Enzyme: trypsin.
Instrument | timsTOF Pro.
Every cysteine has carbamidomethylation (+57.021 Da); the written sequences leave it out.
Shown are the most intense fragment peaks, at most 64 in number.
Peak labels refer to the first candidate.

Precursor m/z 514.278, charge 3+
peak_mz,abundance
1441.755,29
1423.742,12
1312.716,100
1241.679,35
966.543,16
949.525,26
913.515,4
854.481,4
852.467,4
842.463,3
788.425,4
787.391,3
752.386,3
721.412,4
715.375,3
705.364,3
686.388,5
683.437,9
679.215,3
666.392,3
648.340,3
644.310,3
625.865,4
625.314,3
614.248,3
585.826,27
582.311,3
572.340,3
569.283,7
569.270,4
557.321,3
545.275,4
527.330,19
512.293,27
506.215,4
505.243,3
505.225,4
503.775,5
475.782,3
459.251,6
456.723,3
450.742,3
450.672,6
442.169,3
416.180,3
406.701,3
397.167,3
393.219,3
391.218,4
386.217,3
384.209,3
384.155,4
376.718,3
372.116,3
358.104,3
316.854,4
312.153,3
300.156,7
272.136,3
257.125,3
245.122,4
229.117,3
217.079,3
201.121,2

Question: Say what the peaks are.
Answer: a2 201.12, b2 229.12, internal DR 272.14, b3 300.16, y7-NH3++ 391.22, y10-NH3++ 503.78, y10++ 512.29, y5 527.33, y11++ 585.83, b13++ 648.34, y6-NH3 666.39, y6 683.44, y8-NH3 852.47, y9-NH3 949.53, y9 966.54, y12 1241.68, y13 1312.72, y14-H2O 1423.74, y14 1441.76

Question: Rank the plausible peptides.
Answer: {"VEAAFGPADRPLAAR": "99%"}

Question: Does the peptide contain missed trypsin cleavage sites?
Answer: No missed sites.

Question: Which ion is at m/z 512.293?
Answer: What appears at m/z 512.293 is y10++, namely the last 10 residues (GPADRPLAAR), charge 2+.